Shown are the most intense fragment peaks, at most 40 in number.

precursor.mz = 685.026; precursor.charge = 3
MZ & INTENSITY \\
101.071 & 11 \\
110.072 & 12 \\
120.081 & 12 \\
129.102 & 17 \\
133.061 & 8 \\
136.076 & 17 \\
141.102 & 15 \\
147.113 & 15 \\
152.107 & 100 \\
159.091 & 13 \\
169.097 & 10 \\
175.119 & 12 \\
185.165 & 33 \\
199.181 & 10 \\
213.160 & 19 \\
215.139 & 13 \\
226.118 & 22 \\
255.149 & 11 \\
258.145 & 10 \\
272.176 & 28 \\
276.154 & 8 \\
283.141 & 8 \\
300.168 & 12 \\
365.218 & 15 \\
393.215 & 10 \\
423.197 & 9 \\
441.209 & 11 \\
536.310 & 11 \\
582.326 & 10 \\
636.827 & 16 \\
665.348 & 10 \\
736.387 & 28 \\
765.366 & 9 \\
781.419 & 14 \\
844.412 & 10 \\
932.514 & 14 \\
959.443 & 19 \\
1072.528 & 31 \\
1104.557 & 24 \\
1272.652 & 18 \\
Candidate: VLSGPQAQPAGDK[+68.0262]AEFIEK
How sure: very high, 99%
Mods: crotonylation on K13; Formula: C92H145N23O30; Calculated monoisotopic mass: 2052.0528 Da; Intensity explained: 44%; Cleavages seen: 10 of 18; Source protein: 6-phosphogluconate dehydrogenase, decarboxylating (gnd, P00350); Position in protein: 302-320; Neutral mass: 2052.056 Da
Peak labels: 101.071 Q immonium; 120.081 F immonium; 129.102 y1-H2O; 147.113 y1; 185.165 a2; 213.160 b2; 226.118 internal PAG; 258.145 y2-H2O; 276.154 y2; 283.141 internal GPQ; 536.310 y4; 582.326 b6; 636.827 y11 2+; 665.348 y5; 736.387 y6; 781.419 b8; 932.514 y7; 1104.557 y9; 1272.652 y11

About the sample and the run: Organism of origin: Escherichia coli. Whole-cell protein digested with trypsin; crotonyl-lysine peptides enriched with anti-crotonyl resin; nanoLC on a 15 cm C18 column with a 40 min gradient; NSI Q Exactive Plus MS/MS. Conditions of this sample: material: whole-cell protein; genotype: wild type; extract: crotonyl-lysine peptide enrichment. Proteolysis: trypsin. MS2 fragmentation method: HCD.